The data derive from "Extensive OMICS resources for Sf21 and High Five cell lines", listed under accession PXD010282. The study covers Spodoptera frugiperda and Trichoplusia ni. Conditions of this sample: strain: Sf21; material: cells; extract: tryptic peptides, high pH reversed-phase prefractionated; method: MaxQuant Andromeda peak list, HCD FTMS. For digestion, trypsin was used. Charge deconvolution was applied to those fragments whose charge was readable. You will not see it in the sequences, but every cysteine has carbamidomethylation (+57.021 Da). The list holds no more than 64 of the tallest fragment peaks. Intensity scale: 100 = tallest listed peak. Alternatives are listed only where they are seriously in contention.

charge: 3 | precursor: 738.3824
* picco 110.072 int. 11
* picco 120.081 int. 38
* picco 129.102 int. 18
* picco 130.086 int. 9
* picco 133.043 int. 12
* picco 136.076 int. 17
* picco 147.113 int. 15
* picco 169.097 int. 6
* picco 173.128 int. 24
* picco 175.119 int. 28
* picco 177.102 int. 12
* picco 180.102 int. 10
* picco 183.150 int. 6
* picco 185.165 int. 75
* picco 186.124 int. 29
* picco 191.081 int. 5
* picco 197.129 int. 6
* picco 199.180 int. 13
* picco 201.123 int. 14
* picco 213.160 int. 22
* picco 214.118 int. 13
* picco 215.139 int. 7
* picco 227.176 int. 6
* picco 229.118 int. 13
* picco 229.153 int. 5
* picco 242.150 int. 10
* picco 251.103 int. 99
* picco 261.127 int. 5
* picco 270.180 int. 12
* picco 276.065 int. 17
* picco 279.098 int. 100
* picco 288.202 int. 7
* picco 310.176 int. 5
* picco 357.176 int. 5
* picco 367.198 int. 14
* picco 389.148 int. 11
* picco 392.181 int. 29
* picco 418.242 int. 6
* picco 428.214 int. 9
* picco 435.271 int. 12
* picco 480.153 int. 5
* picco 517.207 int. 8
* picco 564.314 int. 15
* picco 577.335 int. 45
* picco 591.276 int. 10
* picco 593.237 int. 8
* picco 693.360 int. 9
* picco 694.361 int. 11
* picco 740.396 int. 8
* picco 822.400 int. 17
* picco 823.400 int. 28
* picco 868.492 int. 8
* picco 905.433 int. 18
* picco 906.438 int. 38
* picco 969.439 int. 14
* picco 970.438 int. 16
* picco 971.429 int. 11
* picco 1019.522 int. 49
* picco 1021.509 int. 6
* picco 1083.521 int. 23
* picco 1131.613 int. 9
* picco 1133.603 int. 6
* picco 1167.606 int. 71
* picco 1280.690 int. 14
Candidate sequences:
1) VLGFCDLQLPSDKYPIGYK (prob. 0.99)
Molecular formula: C103H157N23O29S
Share of listed intensity explained: 36%
Bond coverage: 10 of 18
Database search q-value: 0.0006
Ion assignments: 147.11 -> y1, 310.18 -> y2, 367.20 -> y3, 577.34 -> y5, 740.40 -> y6, 868.49 -> y7, 1167.61 -> y10, 1280.69 -> y11, 213.16 -> b2, 270.18 -> b3, 129.10 -> y1-18, 130.09 -> y1-17, 185.17 -> a2, 357.18 -> internal-DLQ, 389.15 -> internal-CDL, 428.21 -> internal-PSDK, 480.15 -> internal-GFCD, 517.21 -> internal-CDLQ, 591.28 -> internal-PSDKY, 120.08 -> imm(F), 133.04 -> imm(C(cam)), 136.08 -> imm(Y)